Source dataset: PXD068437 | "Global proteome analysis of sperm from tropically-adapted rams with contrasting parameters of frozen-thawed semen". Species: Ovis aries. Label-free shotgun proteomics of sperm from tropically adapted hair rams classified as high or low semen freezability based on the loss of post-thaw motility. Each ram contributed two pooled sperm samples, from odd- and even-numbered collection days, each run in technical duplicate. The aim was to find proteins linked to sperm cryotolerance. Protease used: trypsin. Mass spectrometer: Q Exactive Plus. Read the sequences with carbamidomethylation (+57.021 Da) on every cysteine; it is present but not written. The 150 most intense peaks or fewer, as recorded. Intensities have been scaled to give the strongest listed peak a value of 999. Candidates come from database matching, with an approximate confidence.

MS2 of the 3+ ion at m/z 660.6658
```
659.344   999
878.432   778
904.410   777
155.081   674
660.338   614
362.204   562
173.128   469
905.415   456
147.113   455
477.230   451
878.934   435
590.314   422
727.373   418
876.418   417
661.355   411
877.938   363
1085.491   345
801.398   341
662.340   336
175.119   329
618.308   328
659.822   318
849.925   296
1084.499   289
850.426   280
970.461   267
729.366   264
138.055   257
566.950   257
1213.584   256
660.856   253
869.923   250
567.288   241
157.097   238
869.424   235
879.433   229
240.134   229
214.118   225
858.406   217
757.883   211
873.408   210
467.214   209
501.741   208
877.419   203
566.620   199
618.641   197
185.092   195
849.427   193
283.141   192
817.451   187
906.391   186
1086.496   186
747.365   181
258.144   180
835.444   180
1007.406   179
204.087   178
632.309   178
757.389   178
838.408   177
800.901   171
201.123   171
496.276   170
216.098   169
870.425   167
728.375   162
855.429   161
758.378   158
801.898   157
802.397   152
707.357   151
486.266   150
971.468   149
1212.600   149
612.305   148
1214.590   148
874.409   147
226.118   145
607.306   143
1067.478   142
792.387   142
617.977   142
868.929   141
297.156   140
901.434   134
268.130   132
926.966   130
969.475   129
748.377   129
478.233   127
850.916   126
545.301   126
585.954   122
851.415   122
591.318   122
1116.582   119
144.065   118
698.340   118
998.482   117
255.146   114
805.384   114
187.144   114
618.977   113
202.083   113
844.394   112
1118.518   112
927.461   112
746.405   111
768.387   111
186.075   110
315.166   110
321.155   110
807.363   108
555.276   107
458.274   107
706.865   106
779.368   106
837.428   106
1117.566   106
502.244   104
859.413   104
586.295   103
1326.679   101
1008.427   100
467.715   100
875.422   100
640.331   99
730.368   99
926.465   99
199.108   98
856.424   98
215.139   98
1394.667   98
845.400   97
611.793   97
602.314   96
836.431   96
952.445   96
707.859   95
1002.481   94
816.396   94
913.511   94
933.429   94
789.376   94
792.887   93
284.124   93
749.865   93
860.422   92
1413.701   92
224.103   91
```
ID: GAPGPSTSLKDNQHLDSQK 99%
Molecular formula: C82H134N26O31 | Precursor mass error: +2.4 ppm | Matched intensity: 27% | Cleavages seen: 15 of 18 | Source protein: Uncharacterized protein (JEQ12_019975, A0A6P3TAY9) | Residues: 608-626 | Organism: Ovis aries | Precursor neutral mass: 1978.976 Da | Order not fixed by the main ion series: G1-A2, S8-L9, S17-Q18
Interpreted peaks: 147.113 [y1] | 226.118 [b3] | 255.146 [a4] | 258.144 [y2-NH3] | 283.141 [b4] | 362.204 [y3] | 477.230 [y4] | 478.233 [y4 13C] | 590.314 [y5] | 591.318 [y5 13C] | 617.977 [y17³⁺] | 618.308 [b13-H2O²⁺] | 706.865 [y12²⁺] | 727.373 [y6] | 728.375 [y6 13C] | 757.389 [y13²⁺] | 768.387 [b9] | 792.387 [y14-NH3²⁺] | 792.887 [y14-NH3²⁺ 13C] | 800.901 [y14²⁺] | 837.428 [y7-H2O] | 838.408 [y7-NH3] | 849.427 [y15²⁺] | 849.925 [y15²⁺ 13C] | 850.426 [y15²⁺ 13C2] | 855.429 [y7] | 868.929 [y16-H2O²⁺] | 869.424 [y16-NH3²⁺] | 869.923 [y16-NH3²⁺ 13C] | 870.425 [y16-NH3²⁺ 13C2] | 877.938 [y16²⁺] | 926.465 [y17²⁺] | 926.966 [y17²⁺ 13C] | 927.461 [y17²⁺ 13C2] | 952.445 [y8-NH3] | 969.475 [y8] | 1067.478 [y9-NH3] | 1084.499 [y9] | 1212.600 [y10]